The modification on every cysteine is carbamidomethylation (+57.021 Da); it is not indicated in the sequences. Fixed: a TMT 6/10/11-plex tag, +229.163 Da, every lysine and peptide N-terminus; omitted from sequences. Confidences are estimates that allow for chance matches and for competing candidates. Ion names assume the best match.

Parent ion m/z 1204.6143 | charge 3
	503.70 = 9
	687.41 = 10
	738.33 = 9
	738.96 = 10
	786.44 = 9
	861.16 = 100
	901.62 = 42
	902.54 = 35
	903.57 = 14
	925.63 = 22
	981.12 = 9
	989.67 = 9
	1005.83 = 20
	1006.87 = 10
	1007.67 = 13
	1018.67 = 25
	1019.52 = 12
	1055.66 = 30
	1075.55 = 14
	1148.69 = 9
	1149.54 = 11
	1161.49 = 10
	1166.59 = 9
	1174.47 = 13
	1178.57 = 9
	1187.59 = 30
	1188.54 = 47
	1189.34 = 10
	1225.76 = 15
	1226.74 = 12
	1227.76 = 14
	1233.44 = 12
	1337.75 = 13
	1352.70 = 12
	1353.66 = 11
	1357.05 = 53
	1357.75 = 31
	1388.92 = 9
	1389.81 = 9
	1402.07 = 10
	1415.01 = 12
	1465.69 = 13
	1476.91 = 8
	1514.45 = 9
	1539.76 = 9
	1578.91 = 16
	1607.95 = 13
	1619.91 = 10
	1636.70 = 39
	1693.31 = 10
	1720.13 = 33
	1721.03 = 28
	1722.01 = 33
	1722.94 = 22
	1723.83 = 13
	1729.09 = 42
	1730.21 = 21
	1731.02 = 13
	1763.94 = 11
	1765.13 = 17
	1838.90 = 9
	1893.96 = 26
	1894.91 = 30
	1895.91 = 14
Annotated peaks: 1005.83 y6+, 503.70 y6++, 1225.76 y8+ +GY, 1388.92 y9+ +Y, 1720.13 y12+ +PFS, 989.67 y14++ +EE, 786.44 b5+, 901.62 b6+ +D, 1148.69 b8+ +SC, 1763.94 b14+, 1006.87 y6+ iso1, 1226.74 y8+ iso1, 1389.81 y9+ iso1, 1721.03 y12+ iso1
First choice: IGWSLDSCSTQLGEEPFSYGYGGTGKK, 0.90
PTMs: only the fixed ones | Calculated mass: 3610.8222 Da | Precursor error: -0.3 ppm | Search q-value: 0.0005 | From protein: Heterogeneous nuclear ribonucleoprotein U-like protein 1 (HNRNPUL1, Q9BUJ2) | Residues: 284-310 | Protein's organism: Homo sapiens

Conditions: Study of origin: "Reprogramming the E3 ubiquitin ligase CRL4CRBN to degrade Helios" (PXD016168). Sample from Homo sapiens. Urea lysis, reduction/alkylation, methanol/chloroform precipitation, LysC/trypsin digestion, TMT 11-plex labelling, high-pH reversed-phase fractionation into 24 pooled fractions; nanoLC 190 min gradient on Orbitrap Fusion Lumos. Conditions of this sample: run type: fraction series; strain: Jurkat; material: cells; health: T-cell acute lymphoblastic leukemia cell line; time: 4 hours; tmt channels: vehicle (DMSO) x3, ALV1 1 µM, ALV2 1 µM; fraction: 14. The enzyme used for digestion was trypsin. Precursors were fragmented using CID; instrument: Orbitrap Fusion Lumos. Fragment tolerance: 0.5 m/z.